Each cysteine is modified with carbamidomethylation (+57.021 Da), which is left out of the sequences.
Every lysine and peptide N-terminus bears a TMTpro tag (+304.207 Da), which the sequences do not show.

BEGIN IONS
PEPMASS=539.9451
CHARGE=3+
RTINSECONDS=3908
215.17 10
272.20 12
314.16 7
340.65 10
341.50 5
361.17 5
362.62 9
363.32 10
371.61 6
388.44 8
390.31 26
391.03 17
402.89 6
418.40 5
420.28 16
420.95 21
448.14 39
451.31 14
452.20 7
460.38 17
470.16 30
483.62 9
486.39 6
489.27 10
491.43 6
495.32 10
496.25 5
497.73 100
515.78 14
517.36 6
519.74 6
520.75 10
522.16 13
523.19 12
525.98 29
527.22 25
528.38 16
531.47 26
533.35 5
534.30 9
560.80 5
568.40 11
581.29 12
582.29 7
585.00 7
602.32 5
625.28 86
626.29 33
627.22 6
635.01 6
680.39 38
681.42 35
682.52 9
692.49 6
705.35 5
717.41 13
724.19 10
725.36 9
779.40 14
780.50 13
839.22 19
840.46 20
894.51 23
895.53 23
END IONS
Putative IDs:
- IYVVDVGS(ph)EPR - 99%
Mods: phosphorylation on S8; Mass error: -0.1 ppm; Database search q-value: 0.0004
Labelled peaks: y2 +PR at 272.20; y5 +GS(ph)E at 625.28; y6 +V at 724.19; y6++ at 362.62; y7 +D at 839.22; y7++ at 420.28; b1 +I at 418.40; b2 +Y at 581.29; b3 +V at 680.39; b4 +V at 779.40; b5 +D at 894.51; b5++ at 448.14; b6++ +V at 497.73; b7++ +G at 525.98; y8-H3PO4 at 840.46; y8-H3PO4++ at 420.95; a1 or b4++ at 390.31; precursor-H2O+++ at 534.30; y5 M+1 at 626.29

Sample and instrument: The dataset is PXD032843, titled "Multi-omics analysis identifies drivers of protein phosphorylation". Source species: Mus musculus. The sample: strain: Collaborative Cross strains (mixed in multiplex); material: kidney; treatment: fasted 6 hours; extract: Fe-NTA phosphopeptide enrichment; multiplexed samples: male and female mice of 58 Collaborative Cross strains plus pooled reference. The proteins were cleaved with trypsin. Fragmentation was done with CID. Fragment m/z values are accurate only to about 0.5.